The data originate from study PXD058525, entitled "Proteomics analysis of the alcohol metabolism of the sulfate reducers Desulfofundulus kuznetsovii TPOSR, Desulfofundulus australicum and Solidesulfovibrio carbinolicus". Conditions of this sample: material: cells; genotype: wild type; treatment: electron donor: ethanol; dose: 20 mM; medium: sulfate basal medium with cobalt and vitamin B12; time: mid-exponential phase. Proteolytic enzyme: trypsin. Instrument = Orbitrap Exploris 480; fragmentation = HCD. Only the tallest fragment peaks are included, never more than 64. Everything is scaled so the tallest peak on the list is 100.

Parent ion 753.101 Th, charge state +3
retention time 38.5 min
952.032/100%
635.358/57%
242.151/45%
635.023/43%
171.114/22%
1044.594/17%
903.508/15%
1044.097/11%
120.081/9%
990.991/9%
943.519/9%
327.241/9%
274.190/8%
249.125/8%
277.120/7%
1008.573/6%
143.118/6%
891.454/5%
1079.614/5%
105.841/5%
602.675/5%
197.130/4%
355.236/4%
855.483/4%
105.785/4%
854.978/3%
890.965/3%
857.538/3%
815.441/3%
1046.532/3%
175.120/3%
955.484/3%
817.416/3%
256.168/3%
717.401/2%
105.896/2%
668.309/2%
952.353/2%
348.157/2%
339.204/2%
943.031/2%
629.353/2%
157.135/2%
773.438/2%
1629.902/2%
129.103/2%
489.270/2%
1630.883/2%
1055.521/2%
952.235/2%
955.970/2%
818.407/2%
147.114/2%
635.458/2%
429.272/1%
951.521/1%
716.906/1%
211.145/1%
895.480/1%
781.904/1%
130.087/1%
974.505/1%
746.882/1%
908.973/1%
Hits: {"VAALPPYLFAEIDRVKAEVR": 0.99}
Modifications: none; Matched intensity: 59%; Cleavages seen: 10 of 19; From protein: Aminotransferase (C3Y92_10570, A0A4V0YQV7)
Peak assignments: {"175.120": "y1", "274.190": "y2", "857.538": "y7", "429.272": "y7^2", "716.906": "y12^2", "854.978": "y14^2", "903.508": "y15^2", "952.032": "y16^2", "1008.573": "y17^2", "1044.097": "y18^2", "1079.614": "y19^2", "171.114": "b2", "242.151": "b3", "355.236": "b4", "943.031": "y16-H2O^2", "943.519": "y16-NH3^2", "143.118": "a2", "327.241": "a4", "211.145": "internal-LP", "256.168": "internal-AAL", "348.157": "internal-FAE", "120.081": "imm F", "855.483": "y14^2 M+1", "1044.594": "y18^2 M+1"}